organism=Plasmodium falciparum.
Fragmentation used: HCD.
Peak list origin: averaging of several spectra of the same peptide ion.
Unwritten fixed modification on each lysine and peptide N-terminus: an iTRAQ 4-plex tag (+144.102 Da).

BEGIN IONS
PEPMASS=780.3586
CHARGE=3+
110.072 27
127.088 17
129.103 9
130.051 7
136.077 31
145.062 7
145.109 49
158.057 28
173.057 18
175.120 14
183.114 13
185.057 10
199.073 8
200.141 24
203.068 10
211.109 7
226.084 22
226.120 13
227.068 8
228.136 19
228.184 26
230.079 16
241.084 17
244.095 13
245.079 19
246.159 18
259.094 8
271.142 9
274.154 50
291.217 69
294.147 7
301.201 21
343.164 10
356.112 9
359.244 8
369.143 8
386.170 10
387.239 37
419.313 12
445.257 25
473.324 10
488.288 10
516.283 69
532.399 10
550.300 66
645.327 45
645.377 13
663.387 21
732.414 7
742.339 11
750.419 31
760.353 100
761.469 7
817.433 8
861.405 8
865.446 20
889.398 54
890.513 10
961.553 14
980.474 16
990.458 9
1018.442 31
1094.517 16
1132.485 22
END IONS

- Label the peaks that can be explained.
  145.062 → int. GD-CO
145.109 → whole tag
173.057 → int. GD
200.141 → int. NL-CO
203.068 → y2-H2O
226.084 → int. EN-H2O
227.068 → int. ED-H2O
228.136 → int. NL
230.079 → int. ND
241.084 → int. EE-H2O
244.095 → int. EN
245.079 → int. ED
246.159 → a1
259.094 → int. EE
274.154 → b1
343.164 → int. LND
359.244 → a2
387.239 → b2
445.257 → int. KGD
473.324 → int. SLK
488.288 → a3
516.283 → b3
550.300 → y4
645.327 → b4
645.377 → y5-H2O
663.387 → y5
732.414 → y6-H2O
742.339 → b5-H2O
750.419 → y6
760.353 → b5
861.405 → a6
865.446 → y7
889.398 → b6
980.474 → y8
990.458 → a7
1018.442 → b7
1094.517 → y9
1132.485 → b8

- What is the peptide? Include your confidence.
  ELEEDEENLNDDSLKGDS [99%]

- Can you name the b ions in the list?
  b1, b2, b3, b4, b5, b6, b7 and b8.

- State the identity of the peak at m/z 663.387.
  Peak at m/z 663.387, assigned y5: the last 5 residues (LKGDS), charge 1+.